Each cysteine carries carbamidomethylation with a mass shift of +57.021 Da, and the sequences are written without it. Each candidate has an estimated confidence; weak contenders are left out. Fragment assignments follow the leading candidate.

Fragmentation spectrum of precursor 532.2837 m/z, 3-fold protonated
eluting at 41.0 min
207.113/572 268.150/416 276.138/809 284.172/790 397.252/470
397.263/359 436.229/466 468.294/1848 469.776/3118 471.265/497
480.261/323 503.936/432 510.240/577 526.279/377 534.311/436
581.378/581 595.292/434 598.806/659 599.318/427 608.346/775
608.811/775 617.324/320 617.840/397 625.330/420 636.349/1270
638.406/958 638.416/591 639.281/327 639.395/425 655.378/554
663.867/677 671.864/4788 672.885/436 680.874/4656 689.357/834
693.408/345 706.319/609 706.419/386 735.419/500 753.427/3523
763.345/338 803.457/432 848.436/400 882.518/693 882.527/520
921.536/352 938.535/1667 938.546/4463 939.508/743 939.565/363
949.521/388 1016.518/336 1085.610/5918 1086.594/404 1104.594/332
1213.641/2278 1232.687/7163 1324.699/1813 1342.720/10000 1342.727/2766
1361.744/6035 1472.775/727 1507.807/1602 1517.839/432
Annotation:
284.172: y2 +HK
397.252: y3 +L
468.294: y4 +A
581.378: y5 +L
638.406: y6 +G
753.427: y7 +D
938.546: y9 +GK
469.776: y9^2
1085.610: y10 +F
1232.687: y11 +F
680.874: y12^2 +Q
1507.807: y13 +F
510.240: b4
735.419: y7-H2O
534.311: y10-H2O^2
1342.727: y12-H2O
671.864: y12-H2O^2
207.113: a2
526.279: parent-H2O^3
480.261: internal FFGK
Leading candidate: SFQFFGKDGLALHK (confidence 0.99)
Elemental formula: C76H111N19O19
Precursor mass error: -0.7 ppm
Matched intensity: 52%
Cleavages seen: 11 of 13
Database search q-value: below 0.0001
Order not fixed by the main ion series: G6-K7, H13-K14

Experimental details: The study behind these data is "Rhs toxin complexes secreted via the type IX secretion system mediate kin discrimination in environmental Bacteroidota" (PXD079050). The biological source of the sample is Chryseobacterium nematophagum. The sample: material: culture supernatant (secreted proteins); genotype: wild type; time: overnight culture; extract: TCA precipitation. Enzyme used for proteolysis: trypsin. MS/MS acquired on timsTOF HT.